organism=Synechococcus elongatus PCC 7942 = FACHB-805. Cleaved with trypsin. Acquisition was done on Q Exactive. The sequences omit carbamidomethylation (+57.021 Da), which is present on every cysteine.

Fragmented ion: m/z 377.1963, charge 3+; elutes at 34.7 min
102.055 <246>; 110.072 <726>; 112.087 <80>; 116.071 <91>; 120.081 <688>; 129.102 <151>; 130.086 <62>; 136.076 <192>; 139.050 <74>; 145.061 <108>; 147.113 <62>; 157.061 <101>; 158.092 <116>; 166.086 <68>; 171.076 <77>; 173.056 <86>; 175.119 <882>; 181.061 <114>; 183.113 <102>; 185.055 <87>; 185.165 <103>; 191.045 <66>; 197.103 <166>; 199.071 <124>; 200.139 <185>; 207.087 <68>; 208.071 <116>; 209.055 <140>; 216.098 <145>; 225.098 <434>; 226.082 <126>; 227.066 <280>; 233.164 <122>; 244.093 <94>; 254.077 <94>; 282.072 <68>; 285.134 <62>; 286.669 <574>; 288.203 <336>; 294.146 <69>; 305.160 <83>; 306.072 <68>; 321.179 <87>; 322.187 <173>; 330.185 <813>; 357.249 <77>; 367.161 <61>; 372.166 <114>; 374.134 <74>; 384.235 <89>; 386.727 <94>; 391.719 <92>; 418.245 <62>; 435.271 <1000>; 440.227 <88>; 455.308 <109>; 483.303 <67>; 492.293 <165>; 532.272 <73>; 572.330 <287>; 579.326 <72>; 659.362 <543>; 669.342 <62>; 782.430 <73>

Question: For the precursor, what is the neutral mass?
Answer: Neutral mass: 1128.567 Da; formula: (m/z − 1.00728) × 3.

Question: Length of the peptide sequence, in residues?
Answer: Its length is 9 residues.

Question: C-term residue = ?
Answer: Arginine, i.e. R.

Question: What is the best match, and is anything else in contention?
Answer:
#1 NENISHFIR: 0.99

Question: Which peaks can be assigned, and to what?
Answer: 435.27: y3; 175.12: y1; 330.19: y5²⁺; 110.07: imm. H; 120.08: imm. F; 286.67: y4²⁺; 659.36: y5; 225.10: internal-SH; 288.20: y2; 572.33: y4; 227.07: b2-NH3; 102.06: imm. E; 197.10: internal-SH-CO; 216.10: a2; 226.08: b2-H2O; 158.09: y1-NH3; 372.17: internal-SHF; 386.73: y6²⁺; 244.09: b2; 321.18: y5-H2O²⁺; 112.09: imm. R-NH3; 207.09: internal-SH-H2O; 285.13: internal-HF; 418.25: y3-NH3

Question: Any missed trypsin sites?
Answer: None present.

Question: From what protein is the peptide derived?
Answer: Tic20 family protein (Synpcc7942_0192, Q31RU5), residues 74 to 82.